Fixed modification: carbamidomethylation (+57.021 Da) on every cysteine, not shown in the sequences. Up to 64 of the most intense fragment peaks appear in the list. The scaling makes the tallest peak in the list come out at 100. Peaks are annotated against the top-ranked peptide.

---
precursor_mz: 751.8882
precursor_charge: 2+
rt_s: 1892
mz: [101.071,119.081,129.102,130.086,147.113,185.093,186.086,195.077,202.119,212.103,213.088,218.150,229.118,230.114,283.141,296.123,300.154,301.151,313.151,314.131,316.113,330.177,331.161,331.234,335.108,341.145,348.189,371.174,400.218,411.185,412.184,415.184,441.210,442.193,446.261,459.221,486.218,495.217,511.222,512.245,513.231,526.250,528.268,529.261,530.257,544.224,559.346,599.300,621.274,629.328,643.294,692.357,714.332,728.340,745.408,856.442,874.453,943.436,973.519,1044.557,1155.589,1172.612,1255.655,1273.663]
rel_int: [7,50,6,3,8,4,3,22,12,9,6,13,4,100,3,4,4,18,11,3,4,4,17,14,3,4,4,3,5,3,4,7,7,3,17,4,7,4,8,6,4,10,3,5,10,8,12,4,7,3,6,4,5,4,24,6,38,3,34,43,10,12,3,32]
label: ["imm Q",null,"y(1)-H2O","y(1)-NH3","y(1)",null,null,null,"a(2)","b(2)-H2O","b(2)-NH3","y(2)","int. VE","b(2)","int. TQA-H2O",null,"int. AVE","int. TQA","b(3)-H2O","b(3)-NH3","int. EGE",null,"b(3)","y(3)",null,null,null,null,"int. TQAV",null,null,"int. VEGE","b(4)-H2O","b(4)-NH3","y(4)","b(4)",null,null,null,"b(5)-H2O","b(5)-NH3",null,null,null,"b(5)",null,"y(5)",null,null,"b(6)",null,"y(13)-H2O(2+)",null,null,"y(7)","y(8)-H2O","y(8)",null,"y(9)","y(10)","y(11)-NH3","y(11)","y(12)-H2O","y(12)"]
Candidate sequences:
- TQTQAVEGEIDLAK | 99%
Mass error: -0.4 ppm
Matched intensity: 74%
Source protein: DNA replication licensing factor MCM5 (MCM5, P33992)
Precursor neutral mass: 1501.762 Da

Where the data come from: Taxon: Homo sapiens. The sample: strain: HEK293; material: immunoprecipitated FLAG-DVL3 gel band from cells; genotype: FLAG-DVL3 overexpression; extract: in-gel trypsin/chymotrypsin digest, unenriched; method: nanoLC-MS/MS DDA HCD, 65 min gradient. The peptides result from digestion with trypsin. Fragmentation was carried out by HCD.